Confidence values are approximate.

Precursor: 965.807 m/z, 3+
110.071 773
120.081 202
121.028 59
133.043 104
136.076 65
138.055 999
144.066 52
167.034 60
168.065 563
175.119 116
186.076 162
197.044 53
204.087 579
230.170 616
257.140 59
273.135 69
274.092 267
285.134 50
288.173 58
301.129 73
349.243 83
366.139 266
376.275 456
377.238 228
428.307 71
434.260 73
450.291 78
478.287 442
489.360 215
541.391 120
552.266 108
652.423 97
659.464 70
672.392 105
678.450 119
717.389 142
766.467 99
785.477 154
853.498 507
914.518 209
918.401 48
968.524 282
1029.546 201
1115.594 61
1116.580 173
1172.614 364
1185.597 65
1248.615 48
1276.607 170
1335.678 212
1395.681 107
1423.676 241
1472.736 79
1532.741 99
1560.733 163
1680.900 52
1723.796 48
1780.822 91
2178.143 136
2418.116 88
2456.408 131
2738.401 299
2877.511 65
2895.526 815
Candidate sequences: {"(+229.16)-FTPPLEDSC(+57.02)FHYGFN(+0.98)SNYLK(+229.16)": "very strong, 99%"}
Molecular formula: C129[13C]8H193N27[15N]2O38S | Calculated mass: 2894.3991 Da | Intensity explained: 57% | Source protein: Epoxide hydrolase 1 (EPHX1, P07099) | Position in protein: 72-91 | Species: Homo sapiens | Measured neutral mass: 2894.399 Da | Order not fixed by the main ion series: none
Assignments: 110.071 is immonium H, 230.170 is intact tag, 853.498 is y5, 376.275 is y1, 478.287 is b2, 1172.614 is y8, 968.524 is y6, 1423.676 is b10, 377.238 is b1, 489.360 is y2, 1335.678 is y9, 914.518 is b6, 120.081 is immonium F, 1029.546 is b7, 1116.580 is b8, 1276.607 is b9, 1560.733 is b11, 785.477 is b5, 552.266 is int(PPLED), 1395.681 is a10, 672.392 is b4, 133.043 is immonium C(cam), 766.467 is y4, 1532.741 is a11, 652.423 is y3, 1780.822 is b13, 2418.116 is y18, 349.243 is a1, 1472.736 is y10, 450.291 is a2, 301.129 is int(HY), 273.135 is int(HY-CO), 136.076 is immonium Y, 1115.594 is y7, 257.140 is int(FH-CO), 285.134 is int(FH), 1248.615 is a9, 1723.796 is b12

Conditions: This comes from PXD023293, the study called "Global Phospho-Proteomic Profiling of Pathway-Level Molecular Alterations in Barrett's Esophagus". The sample was obtained from Homo sapiens. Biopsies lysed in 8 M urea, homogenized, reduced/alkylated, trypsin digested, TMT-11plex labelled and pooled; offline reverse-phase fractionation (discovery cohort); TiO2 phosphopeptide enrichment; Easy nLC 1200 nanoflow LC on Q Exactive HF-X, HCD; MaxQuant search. Recorded for this sample: material: esophageal biopsy; multiplexed: Barrett's esophagus, paired adjacent normal and non-Barrett's control biopsies. Digestion: trypsin. Acquired on Q Exactive HF-X. The peak lists were processed by MaxQuant, which moves fragments of known charge to their 1+ m/z.